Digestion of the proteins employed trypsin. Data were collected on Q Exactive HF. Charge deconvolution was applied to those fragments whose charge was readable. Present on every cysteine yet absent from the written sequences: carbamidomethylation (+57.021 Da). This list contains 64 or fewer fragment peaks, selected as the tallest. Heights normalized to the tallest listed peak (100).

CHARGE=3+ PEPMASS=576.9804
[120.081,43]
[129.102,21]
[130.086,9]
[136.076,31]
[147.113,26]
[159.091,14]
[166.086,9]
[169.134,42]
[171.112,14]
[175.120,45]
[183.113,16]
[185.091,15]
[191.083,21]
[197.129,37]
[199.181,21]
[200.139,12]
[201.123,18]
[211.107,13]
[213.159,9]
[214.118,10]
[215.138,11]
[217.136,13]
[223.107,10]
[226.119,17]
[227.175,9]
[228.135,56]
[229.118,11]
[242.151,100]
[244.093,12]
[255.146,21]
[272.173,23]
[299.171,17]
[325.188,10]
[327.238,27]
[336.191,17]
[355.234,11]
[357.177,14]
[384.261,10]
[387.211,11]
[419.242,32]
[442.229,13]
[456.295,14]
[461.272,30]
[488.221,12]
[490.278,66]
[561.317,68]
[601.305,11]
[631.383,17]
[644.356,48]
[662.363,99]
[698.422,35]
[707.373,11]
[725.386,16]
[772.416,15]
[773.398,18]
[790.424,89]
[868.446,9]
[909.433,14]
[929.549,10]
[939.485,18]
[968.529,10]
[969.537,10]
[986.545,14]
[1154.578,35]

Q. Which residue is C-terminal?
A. Arginine (R)

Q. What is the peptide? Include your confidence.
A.
1. LNVDLTSPVQTAAFPR - 99%

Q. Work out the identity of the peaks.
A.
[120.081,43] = Imm-F
[129.102,21] = unknown
[130.086,9] = unknown
[136.076,31] = unknown
[147.113,26] = unknown
[159.091,14] = unknown
[166.086,9] = unknown
[169.134,42] = internal PV-CO
[171.112,14] = unknown
[175.120,45] = y1
[183.113,16] = unknown
[185.091,15] = internal SP
[191.083,21] = unknown
[197.129,37] = internal PV
[199.181,21] = unknown
[200.139,12] = a2
[201.123,18] = internal DL-CO
[211.107,13] = b2-NH3
[213.159,9] = unknown
[214.118,10] = internal NV
[215.138,11] = internal LT
[217.136,13] = unknown
[223.107,10] = unknown
[226.119,17] = unknown
[227.175,9] = unknown
[228.135,56] = b2
[229.118,11] = internal DL
[242.151,100] = unknown
[244.093,12] = unknown
[255.146,21] = y2-NH3
[272.173,23] = y2
[299.171,17] = unknown
[325.188,10] = internal PVQ
[327.238,27] = unknown
[336.191,17] = unknown
[355.234,11] = unknown
[357.177,14] = unknown
[384.261,10] = unknown
[387.211,11] = unknown
[419.242,32] = y3
[442.229,13] = b4
[456.295,14] = unknown
[461.272,30] = unknown
[488.221,12] = unknown
[490.278,66] = y4
[561.317,68] = y5
[601.305,11] = unknown
[631.383,17] = unknown
[644.356,48] = y12²⁺
[662.363,99] = y6
[698.422,35] = unknown
[707.373,11] = unknown
[725.386,16] = b7-H2O
[772.416,15] = y7-H2O
[773.398,18] = y7-NH3
[790.424,89] = y7
[868.446,9] = unknown
[909.433,14] = unknown
[929.549,10] = unknown
[939.485,18] = unknown
[968.529,10] = y9-H2O
[969.537,10] = y9-H2O M+1
[986.545,14] = y9
[1154.578,35] = unknown

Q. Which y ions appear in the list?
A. y1, y2, y3, y4, y5, y6, y7, y9 and y12.